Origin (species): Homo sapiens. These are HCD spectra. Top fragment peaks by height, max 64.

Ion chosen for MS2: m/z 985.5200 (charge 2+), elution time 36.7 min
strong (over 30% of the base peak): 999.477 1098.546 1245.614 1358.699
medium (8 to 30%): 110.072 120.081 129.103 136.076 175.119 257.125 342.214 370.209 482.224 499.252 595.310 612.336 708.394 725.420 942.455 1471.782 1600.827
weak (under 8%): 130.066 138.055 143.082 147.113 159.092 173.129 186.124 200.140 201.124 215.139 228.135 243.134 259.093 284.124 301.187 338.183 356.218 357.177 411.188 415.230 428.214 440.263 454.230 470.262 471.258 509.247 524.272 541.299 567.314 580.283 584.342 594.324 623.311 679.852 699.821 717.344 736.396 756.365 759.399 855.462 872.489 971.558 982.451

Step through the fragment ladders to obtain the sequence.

The precursor is at m/z 985.5200, its charge is 2+, and its neutral mass is 1969.025 Da.

From a start of water plus a proton (19.018), the y ions read from the C-terminal end:
y1 175.119: +156.101 = R
y2 338.183: +163.064 = Y
y4 509.247: +171.064 = tentatively G + N, order unknown
y5 580.283: +71.036 = A
y6 717.344: +137.061 = H
y8 942.455: +225.111 = tentatively P + Q, order unknown
y9 999.477: +57.022 = G
y10 1098.546: +99.069 = V
y11 1245.614: +147.068 = F
y12 1358.699: +113.085 = L/I
y13 1471.782: +113.083 = L/I
y14 1600.827: +129.045 = E
Beyond the last y ion, up to the whole peptide (MH+): 369.21 = an open gap

Series: b; read from: N-terminus; start: a proton (1.007):
b2 143.082: +142.075 = perhaps A + A
b3 257.125: +114.043 = N
b4 370.209: +113.084 = L/I
b5 499.252: +129.043 = E
b6 612.336: +113.084 = L/I
b7 725.420: +113.084 = L/I
b8 872.489: +147.069 = F
b9 971.558: +99.069 = V

Result: [142.075]NLELLFVG[225.111]HA[171.064]YR, incomplete where a mass is shown. L stands for leucine or isoleucine, which have the same mass.

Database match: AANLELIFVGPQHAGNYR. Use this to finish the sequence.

Gap 142.075 -> AA (142.074)
Gap 225.111 -> PQ (225.111)
Gap 171.064 -> GN (171.064)
The whole peptide comes to 1969.017 Da, against 1969.025 measured.

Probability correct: 99%
Annotation:
y9 999.477
y11 1245.614
y10 1098.546
y12 1358.699
b6 612.336
y8 942.455
b3 257.125
b5 499.252
y13 1471.782
b6-NH3 595.310
Imm-Y 136.076
b4 370.209
b7-NH3 708.394
b7 725.420
Imm-F 120.081
y14 1600.827
a4 342.214
y1 175.119
b5-NH3 482.224
Imm-H 110.072
y5 580.283
b8 872.489
y6 717.344
y4 509.247
internal NL 228.135
internal LE 243.134
internal NLE 357.177
y11++ 623.311
a6 584.342
internal NL-CO 200.140
a5 471.258
internal LEL 356.218
b8-NH3 855.462
internal NLEL 470.262
y13++ 736.396
y9-NH3 982.451
internal ANLE 428.214
b2 143.082
internal LE-CO 215.139
y12++ 679.852
b6-H2O 594.324
y2 338.183
b9 971.558